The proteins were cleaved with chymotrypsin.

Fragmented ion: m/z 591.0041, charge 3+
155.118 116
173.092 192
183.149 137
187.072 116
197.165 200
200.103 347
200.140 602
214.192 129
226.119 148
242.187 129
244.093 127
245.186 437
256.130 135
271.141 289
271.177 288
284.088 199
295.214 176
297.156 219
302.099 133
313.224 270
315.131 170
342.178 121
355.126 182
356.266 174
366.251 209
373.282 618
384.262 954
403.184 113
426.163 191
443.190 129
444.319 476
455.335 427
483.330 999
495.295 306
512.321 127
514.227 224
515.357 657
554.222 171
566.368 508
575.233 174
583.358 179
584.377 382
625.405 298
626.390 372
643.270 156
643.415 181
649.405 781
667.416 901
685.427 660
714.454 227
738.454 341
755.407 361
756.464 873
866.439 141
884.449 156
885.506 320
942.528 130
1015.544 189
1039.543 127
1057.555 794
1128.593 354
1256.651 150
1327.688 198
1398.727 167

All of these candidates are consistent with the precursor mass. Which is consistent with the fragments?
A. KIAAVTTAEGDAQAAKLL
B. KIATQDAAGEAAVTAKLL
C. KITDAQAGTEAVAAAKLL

Choice A, KIAAVTTAEGDAQAAKLL. Compare the matched b and y ions: 21 for A, 7 for B and 8 for C.

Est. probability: 0.99
Identified fragments: 173.09 is TA internal | 187.07 is EG internal | 200.10 is AQ internal | 200.14 is AK internal | 214.19 is a2 | 242.19 is b2 | 244.09 is GDA internal | 245.19 is y2 | 271.14 is AQA internal | 271.18 is AAK internal | 284.09 is EGD-H2O internal | 295.21 is b3-H2O | 302.10 is EGD internal | 313.22 is b3 | 315.13 is DAQ internal | 342.18 is AQAA internal | 356.27 is a4 | 366.25 is b4-H2O | 373.28 is y3 | 384.26 is b4 | 403.18 is TTAE internal | 444.32 is y4 | 455.34 is a5 | 483.33 is b5 | 515.36 is y5 | 566.37 is b6-H2O | 584.38 is b6 | 626.39 is y6-NH3 | 643.42 is y6 | 667.42 is b7-H2O | 685.43 is b7 | 714.45 is y7 | 738.45 is b8-H2O | 755.41 is b16-NH3²⁺ | 756.46 is b8 | 885.51 is b9 | 942.53 is b10 | 1015.54 is y10 | 1039.54 is b11-H2O | 1057.56 is b11 | 1128.59 is b12 | 1256.65 is b13 | 1327.69 is b14 | 1398.73 is b15